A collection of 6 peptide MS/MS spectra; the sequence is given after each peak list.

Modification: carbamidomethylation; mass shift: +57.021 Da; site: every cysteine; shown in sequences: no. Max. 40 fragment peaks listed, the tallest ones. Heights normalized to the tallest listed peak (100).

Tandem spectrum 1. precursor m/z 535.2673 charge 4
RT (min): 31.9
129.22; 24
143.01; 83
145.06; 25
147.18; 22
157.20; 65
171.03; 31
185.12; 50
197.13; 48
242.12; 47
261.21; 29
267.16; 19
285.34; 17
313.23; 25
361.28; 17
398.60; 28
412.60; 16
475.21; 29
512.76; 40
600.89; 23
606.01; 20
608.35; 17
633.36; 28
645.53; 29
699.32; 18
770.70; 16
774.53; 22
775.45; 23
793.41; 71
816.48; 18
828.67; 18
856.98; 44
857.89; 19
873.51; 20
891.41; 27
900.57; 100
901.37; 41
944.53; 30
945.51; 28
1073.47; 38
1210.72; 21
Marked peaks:
  147.18 y1
  261.21 y3
  645.53 y6
  774.53 y7
  873.51 y8
  944.53 y9
  1073.47 y10
  1210.72 y11
  606.01 y11++
  699.32 y13++
  828.67 y16++
  856.98 y17++
  900.57 y18++
  600.89 y18+++
  143.01 b2
  242.12 b3
  129.22 y1-H2O
  891.41 y18-H2O++
  633.36 b14++ or y19+++
Proposed peptide: AAVPSGASTGEHEAVELRDGGK 99%

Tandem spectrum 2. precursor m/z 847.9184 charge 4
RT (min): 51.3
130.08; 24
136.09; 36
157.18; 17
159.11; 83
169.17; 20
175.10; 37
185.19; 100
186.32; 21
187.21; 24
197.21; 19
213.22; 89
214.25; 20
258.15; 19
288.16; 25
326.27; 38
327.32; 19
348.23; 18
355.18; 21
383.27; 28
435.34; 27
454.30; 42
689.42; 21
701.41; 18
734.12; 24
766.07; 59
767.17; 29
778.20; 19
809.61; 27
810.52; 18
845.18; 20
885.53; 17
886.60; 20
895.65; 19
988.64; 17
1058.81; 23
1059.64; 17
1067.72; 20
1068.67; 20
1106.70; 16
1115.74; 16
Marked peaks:
  175.10 y1
  288.16 y2
  435.34 y3
  701.41 y5
  766.07 y12++
  809.61 y13++
  845.18 y14++
  895.65 y15++
  988.64 y17++
  1067.72 y19++
  213.22 b2
  326.27 b3
  689.42 b6
  885.53 b8
  157.18 y1-H2O
  185.19 a2
  886.60 b17++ or y15-H2O++
  136.09 imm(Y)
  159.11 imm(W)
Proposed peptide: IVLAYEPVWAIGTGETASPEQAQEM[Oxidation]HEFIR 90%

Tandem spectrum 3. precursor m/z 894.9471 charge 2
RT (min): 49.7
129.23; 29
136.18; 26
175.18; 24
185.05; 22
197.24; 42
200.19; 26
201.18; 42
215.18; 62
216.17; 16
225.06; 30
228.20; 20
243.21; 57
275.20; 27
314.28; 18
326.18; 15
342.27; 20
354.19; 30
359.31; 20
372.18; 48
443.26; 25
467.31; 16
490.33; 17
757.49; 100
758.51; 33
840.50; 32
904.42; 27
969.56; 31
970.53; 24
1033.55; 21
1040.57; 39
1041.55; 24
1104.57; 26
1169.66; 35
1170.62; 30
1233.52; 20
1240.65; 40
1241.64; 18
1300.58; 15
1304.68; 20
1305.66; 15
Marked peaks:
  175.18 y1
  359.31 y3
  490.33 y4
  757.49 y7
  904.42 y8
  1033.55 y9
  1104.57 y10
  1233.52 y11
  1304.68 y12
  243.21 b2
  372.18 b3
  342.27 y3-NH3
  225.06 b2-H2O
  354.19 b3-H2O
  467.31 b4-H2O
  215.18 a2
  758.51 y7 13C
  1305.66 y12 13C
Proposed peptide: EIELAEAEM[Oxidation]PGLMALR 99%

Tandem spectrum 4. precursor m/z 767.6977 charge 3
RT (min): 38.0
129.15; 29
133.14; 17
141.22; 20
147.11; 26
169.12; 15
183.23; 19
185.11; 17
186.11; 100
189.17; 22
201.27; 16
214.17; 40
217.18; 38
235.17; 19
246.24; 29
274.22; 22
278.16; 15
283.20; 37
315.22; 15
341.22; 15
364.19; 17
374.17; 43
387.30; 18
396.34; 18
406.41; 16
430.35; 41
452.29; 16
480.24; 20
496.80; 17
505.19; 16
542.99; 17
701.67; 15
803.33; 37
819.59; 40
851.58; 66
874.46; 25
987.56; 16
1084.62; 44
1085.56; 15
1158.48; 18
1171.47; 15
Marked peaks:
  147.11 y1
  278.16 y2
  406.41 y4
  803.33 y17++
  851.58 y18++
  214.17 b2
  374.17 b3
  129.15 y1-H2O
  186.11 a2
Proposed peptide: NVCLIPSSAHGTNPASAAM[Oxidation]AGMK 90%

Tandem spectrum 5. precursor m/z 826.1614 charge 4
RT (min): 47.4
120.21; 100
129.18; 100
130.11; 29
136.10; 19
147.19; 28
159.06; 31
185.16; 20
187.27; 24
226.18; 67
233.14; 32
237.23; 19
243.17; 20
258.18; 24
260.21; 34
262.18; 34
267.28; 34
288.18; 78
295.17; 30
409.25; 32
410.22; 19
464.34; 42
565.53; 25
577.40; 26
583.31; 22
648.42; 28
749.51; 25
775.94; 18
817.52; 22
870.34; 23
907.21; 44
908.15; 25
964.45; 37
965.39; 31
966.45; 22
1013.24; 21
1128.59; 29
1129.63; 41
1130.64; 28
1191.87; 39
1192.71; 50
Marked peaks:
  147.19 y1
  260.21 y2
  464.34 y4
  233.14 y4++
  577.40 y5
  648.42 y6
  749.51 y7
  964.45 y17++
  1013.24 y18++
  1191.87 y21++
  159.06 b2
  129.18 y1-H2O
  243.17 y2-NH3
  288.18 b3-H2O
  120.21 imm(F)
  136.10 imm(Y)
Proposed peptide: GTFFIEPKPMEPSKHQYDFDSATAIGFLK 90%

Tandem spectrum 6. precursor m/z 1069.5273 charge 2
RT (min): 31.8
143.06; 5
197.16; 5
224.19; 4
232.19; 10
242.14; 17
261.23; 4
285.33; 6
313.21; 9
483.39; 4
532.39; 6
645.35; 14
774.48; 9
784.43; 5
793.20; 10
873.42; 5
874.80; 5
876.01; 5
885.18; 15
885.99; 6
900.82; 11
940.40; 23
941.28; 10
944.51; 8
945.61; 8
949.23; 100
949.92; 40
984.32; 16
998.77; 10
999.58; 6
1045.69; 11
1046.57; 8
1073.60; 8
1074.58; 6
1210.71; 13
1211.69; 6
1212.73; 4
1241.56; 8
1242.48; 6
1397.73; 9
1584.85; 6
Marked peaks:
  261.23 y3
  532.39 y5
  645.35 y6
  774.48 y7
  873.42 y8
  944.51 y9
  1073.60 y10
  1210.71 y11
  1584.85 y15
  793.20 y15++
  900.82 y18++
  949.23 y19++
  998.77 y20++
  143.06 b2
  242.14 b3
  483.39 b6
  224.19 b3-H2O
  1074.58 y10 13C
  1211.69 y11 13C
Proposed peptide: AAVPSGASTGEHEAVELRDGGK 99%

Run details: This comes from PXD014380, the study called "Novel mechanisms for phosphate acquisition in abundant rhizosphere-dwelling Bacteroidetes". Taxon: Flavobacterium sp. 316. The study asks how rhizosphere Flavobacterium acquire phosphorus. The model strain Flavobacterium johnsoniae DSM2064 was grown in triplicate cultures in minimal medium with replete or deplete phosphate, and proteins were analysed by label-free shotgun proteomics. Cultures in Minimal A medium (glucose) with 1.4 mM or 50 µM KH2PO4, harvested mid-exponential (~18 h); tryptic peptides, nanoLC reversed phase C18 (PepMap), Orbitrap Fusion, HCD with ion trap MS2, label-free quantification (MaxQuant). Peptides were produced with trypsin as the protease. The experiment used Orbitrap Fusion ETD as its mass spectrometer. The fragment scans are low resolution (about ±0.5 m/z).